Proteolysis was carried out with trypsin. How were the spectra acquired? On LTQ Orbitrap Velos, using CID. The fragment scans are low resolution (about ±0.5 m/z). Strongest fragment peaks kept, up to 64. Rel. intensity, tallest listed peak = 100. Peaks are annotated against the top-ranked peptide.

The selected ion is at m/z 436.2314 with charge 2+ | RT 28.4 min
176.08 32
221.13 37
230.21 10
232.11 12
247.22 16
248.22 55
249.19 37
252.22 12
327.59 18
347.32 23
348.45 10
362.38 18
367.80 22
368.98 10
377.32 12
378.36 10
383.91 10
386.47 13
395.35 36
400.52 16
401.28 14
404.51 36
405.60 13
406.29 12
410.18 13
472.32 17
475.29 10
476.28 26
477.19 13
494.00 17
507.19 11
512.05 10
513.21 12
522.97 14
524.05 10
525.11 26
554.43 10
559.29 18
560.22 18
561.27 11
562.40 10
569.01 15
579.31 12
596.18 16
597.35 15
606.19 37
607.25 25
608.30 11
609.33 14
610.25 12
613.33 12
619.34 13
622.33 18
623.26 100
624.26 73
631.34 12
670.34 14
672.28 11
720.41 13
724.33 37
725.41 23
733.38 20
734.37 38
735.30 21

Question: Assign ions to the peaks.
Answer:
* 221.13 = a2
* 248.22 = y2
* 347.32 = y3
* 476.28 = y4
* 507.19 = b4-H2O
* 525.11 = b4
* 623.26 = y5
* 724.33 = y6

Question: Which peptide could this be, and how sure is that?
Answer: FTM[+15.9949]EVPK[+4.0251] (0.99)

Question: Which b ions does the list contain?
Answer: b4.

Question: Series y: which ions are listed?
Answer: y2, y3, y4, y5 and y6.

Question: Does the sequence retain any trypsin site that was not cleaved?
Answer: Missed cleavages: none.

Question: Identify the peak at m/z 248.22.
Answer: m/z 248.22 is identified as y2, representing the last 2 residues (PK), charge 1+.